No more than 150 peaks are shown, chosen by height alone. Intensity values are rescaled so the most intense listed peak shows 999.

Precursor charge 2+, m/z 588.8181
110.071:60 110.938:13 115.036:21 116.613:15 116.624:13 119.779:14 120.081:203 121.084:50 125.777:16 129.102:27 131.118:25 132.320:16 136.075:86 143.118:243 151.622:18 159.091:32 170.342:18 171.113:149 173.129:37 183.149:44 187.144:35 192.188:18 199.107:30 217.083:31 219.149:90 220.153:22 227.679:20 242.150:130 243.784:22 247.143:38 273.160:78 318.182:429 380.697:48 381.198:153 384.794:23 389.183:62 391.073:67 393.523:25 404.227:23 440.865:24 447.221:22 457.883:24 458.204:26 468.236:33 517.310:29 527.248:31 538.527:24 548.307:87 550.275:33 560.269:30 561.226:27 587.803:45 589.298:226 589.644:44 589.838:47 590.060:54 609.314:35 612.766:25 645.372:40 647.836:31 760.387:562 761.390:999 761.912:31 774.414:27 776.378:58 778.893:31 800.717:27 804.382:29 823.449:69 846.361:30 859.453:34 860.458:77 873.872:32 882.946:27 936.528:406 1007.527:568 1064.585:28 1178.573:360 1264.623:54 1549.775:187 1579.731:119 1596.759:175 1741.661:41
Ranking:
* AVFVPDIYSR[+10.0083] | 0.25
Annotation:
Imm-F: 120.08
Imm-F M+1: 121.08
Imm-Y: 136.08
a2: 143.12
b2: 171.11
b3: 318.18
y6 2+: 380.70
y4: 548.31
y6: 760.39
y7: 859.45

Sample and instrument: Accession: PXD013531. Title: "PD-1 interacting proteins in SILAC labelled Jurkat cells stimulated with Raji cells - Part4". The material is from Homo sapiens. The sample: strain: Jurkat T cells with heavy-labelled Raji B cells; material: PD-1-OST affinity-purified complexes from cell lysate; extract: Strep-Tactin affinity purification. Digestion: trypsin. MS instrument: Orbitrap Fusion Lumos. Fragments with a clear isotope pattern were recalculated as singly charged ions.